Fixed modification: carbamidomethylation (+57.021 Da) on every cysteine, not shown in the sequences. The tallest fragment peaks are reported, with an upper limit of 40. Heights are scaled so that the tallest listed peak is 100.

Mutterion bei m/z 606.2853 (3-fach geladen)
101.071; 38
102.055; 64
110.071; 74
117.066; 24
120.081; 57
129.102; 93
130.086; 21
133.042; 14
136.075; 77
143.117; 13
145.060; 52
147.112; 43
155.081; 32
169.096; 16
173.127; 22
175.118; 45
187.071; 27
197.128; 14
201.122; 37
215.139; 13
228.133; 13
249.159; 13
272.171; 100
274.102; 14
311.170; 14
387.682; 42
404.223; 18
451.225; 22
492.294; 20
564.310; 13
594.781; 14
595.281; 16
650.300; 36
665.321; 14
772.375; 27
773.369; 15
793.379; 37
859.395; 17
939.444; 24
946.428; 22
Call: SGEGGLQELSGHFENQK
Probability correct: 99%
PTMs: none
Chemical formula: C76H117N23O29
Matched intensity: 50%
Bonds covered: 8 of 16
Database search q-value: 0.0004
Precursor neutral mass: 1815.834 Da
Cleavage: one end was not made by the enzyme
Fragment annotation:
101.071; 38 "imm Q"
102.055; 64 "imm E"
110.071; 74 "imm H"
117.066; 24 "a2"
120.081; 57 "imm F"
129.102; 93 "y1-18"
130.086; 21 "y1-17"
133.042; 14 "?"
136.075; 77 "?"
143.117; 13 "?"
145.060; 52 "b2"
147.112; 43 "y1"
155.081; 32 "?"
169.096; 16 "?"
173.127; 22 "?"
175.118; 45 "?"
187.071; 27 "?"
197.128; 14 "?"
201.122; 37 "?"
215.139; 13 "?"
228.133; 13 "internal GGL"
249.159; 13 "?"
272.171; 100 "?"
274.102; 14 "b3"
311.170; 14 "?"
387.682; 42 "?"
404.223; 18 "?"
451.225; 22 "?"
492.294; 20 "?"
564.310; 13 "?"
594.781; 14 "y10^2+"
595.281; 16 "y10^2+ M+1"
650.300; 36 "b13^2+"
665.321; 14 "y5"
772.375; 27 "y14^2+"
773.369; 15 "?"
793.379; 37 "?"
859.395; 17 "y7"
939.444; 24 "?"
946.428; 22 "y8"

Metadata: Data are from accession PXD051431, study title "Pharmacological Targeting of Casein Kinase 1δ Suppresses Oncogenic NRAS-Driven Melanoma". The sample comes from Homo sapiens. Digestion protease: trypsin. The measurements used Q Exactive as the mass spectrometer and HCD for fragmentation.